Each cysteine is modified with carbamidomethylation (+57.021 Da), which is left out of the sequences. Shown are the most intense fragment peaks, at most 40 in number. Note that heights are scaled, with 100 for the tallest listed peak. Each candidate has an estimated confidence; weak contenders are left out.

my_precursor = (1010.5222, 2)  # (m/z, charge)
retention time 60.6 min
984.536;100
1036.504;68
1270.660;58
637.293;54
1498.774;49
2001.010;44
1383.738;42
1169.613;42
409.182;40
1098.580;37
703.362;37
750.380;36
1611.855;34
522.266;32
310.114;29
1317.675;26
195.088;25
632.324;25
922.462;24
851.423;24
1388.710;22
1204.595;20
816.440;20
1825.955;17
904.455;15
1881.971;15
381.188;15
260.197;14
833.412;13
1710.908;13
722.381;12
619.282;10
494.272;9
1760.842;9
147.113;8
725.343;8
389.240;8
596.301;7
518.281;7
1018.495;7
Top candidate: HGDVLDLTANPALANEELK
Chance of being right: 0.99
Modifications: none | Chemical formula: C87H142N24O31 | Matched intensity: 93% | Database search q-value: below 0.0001 | Protein match: UDP-glucose 4-epimerase (SMACR_01166, A0A8S8ZHJ5) | Protein's organism: Sordaria macrospora | Measured neutral mass: 2019.030 Da
Labelled peaks: 984.536 is y(9) | 1036.504 is b(10) | 1270.660 is y(12) | 637.293 is b(6) | 1498.774 is y(14) | 1383.738 is y(13) | 1169.613 is y(11) | 409.182 is b(4) | 1098.580 is y(10) | 703.362 is y(6) | 750.380 is b(7) | 1611.855 is y(15) | 522.266 is b(5) | 310.114 is b(3) | 1317.675 is b(13) | 195.088 is b(2) | 632.324 is y(5) | 922.462 is b(9) | 851.423 is b(8) | 1388.710 is b(14) | 1204.595 is b(12) | 816.440 is y(7) | 1825.955 is y(17) | 904.455 is b(9)-H2O | 381.188 is a(4) | 260.197 is y(2) | 833.412 is b(8)-H2O | 722.381 is a(7) | 619.282 is b(6)-H2O | 494.272 is a(5) | 1760.842 is b(17) | 147.113 is y(1) | 389.240 is y(3) | 596.301 is int PALANE | 518.281 is y(4) | 1018.495 is b(10)-H2O

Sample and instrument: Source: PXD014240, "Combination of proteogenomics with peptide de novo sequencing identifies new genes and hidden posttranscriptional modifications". Taxonomy: Sordaria macrospora. The peptides result from digestion with trypsin.